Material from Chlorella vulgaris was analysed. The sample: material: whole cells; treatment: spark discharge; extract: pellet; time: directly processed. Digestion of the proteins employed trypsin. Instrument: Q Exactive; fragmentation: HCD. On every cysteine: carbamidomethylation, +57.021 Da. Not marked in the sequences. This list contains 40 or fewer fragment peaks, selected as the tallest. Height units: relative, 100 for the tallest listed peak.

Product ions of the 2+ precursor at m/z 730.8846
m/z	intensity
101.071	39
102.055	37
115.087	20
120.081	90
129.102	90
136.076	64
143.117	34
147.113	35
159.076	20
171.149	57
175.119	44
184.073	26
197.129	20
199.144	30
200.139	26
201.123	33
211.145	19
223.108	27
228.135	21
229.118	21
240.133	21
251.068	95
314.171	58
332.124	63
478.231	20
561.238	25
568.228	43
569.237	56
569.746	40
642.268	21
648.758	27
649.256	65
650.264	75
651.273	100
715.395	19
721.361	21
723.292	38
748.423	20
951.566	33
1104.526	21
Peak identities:
102.055: imm. E
171.149: a2
199.144: b2
314.171: b3
332.124: y2-H2O
478.231: y3
721.361: y6
Possible sequences:
  VVDLAEITAAKW[Oxidation]E (40%)
Neutral mass: 1459.755 Da